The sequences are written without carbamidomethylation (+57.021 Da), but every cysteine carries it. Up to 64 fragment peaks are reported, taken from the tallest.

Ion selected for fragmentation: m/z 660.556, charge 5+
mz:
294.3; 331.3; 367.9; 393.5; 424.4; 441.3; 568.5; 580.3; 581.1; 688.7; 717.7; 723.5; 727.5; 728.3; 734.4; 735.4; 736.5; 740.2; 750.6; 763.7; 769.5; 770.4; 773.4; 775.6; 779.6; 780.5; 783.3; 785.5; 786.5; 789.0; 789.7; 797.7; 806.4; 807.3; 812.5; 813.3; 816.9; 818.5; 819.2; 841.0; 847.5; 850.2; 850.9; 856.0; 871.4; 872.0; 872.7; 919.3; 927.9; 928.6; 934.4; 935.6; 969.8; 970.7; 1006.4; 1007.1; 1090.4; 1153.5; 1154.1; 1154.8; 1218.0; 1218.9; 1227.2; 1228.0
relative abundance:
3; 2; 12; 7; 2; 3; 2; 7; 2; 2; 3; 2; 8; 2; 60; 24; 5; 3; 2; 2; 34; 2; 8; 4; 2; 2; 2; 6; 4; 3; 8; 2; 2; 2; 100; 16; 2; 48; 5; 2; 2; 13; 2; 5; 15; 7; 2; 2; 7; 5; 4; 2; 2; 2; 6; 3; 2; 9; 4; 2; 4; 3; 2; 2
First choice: VGQIVAGFEVPHYHLHLIPAWSIPDLDFK (90%)
Elemental formula: C159H232N38O39
Backbone bonds with an ion: 5 of 28
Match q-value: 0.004
Neutral mass: 3297.744 Da
Residues whose order the peaks leave open: V1-A6, G7-W21, P24-D27, F28-K29
Fragment assignments:
  294.3 y(2)
  367.9 y(6)^2+
  568.5 b(6)
  734.4 y(6)
  735.4 y(6) iso1
  818.5 b(22)^3+
  847.5 y(7)
  850.2 b(23)-NH3^3+ or b(23)-H2O^3+
  934.4 y(8)

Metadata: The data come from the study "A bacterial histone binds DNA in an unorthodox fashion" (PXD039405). Conditions of this sample: organism: Bdellovibrio bacteriovorus; material: cells; extract: sucrose gradient top fraction (soluble cytosolic proteins); method: LTQ Orbitrap Velos, CID, 120 min stepped gradient. The proteins were cleaved with trypsin. Fragmentation = CID. Fragment masses are of low resolution, good to about 0.5 m/z.